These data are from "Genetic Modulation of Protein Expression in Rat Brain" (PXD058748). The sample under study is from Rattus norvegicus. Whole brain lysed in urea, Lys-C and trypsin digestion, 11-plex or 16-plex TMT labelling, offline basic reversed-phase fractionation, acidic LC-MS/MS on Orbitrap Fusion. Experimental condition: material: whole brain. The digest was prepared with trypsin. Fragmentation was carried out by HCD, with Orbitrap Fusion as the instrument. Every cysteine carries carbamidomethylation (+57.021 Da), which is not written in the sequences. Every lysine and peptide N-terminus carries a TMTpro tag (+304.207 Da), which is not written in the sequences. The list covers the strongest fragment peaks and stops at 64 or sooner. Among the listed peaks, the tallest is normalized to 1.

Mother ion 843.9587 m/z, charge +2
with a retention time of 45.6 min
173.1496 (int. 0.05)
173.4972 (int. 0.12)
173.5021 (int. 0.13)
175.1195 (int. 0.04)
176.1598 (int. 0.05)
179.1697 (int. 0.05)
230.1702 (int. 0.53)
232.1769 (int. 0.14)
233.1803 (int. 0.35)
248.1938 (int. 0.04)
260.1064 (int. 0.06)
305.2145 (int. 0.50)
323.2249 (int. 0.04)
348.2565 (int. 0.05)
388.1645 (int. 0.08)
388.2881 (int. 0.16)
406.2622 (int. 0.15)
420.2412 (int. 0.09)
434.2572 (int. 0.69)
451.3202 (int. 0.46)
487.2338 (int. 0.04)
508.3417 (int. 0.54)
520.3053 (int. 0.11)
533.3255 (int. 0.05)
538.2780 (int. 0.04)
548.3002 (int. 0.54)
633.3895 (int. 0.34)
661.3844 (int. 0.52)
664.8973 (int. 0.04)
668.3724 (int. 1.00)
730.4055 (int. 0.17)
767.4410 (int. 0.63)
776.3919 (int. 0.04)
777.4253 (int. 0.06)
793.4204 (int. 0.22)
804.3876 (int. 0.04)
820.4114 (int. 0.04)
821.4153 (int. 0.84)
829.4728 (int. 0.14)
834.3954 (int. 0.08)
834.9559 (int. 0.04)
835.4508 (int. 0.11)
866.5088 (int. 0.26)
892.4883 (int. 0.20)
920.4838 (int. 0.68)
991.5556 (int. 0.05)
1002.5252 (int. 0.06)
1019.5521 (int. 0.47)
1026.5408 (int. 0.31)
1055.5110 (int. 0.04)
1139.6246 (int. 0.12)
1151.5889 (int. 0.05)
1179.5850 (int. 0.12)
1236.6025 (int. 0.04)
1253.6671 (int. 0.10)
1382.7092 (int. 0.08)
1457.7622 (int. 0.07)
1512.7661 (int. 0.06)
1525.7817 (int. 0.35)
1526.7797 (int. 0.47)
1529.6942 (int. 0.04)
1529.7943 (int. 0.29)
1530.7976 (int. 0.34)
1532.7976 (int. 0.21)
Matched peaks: {"260.1064": "int CV", "305.2145": "cleaved tag", "388.1645": "int NLC", "406.2622": "a1+", "434.2572": "b1+", "451.3202": "y1+", "487.2338": "int NLCV", "508.3417": "y2+", "520.3053": "a2+", "548.3002": "b2+", "633.3895": "a3+", "661.3844": "b3+", "668.3724": "y3+", "767.4410": "y4+", "793.4204": "a4+", "804.3876": "b4-NH3+", "821.4153": "b4+", "834.9559": "precursor-H2O++", "835.4508": "precursor-NH3++", "866.5088": "y5+", "892.4883": "a5+", "920.4838": "b5+", "991.5556": "a6+", "1002.5252": "b6-NH3+", "1019.5521": "b6+", "1026.5408": "y6+", "1139.6246": "y7+", "1151.5889": "a7+", "1179.5850": "b7+", "1236.6025": "b8+", "1253.6671": "y8+"}
Sequence: ENLCVVCGK
Est. probability: 0.99
Alternative assignments: none
Chemical formula: C59[13C]14H125N15[15N]4O21S2; Bond coverage: 8 of 8; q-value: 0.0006; Source protein: Exonuclease 3'-5' domain-containing protein 2 (Exd2, B2GUW4); Location: 444-452; Species: Rattus norvegicus; Residues the ladder does not order: none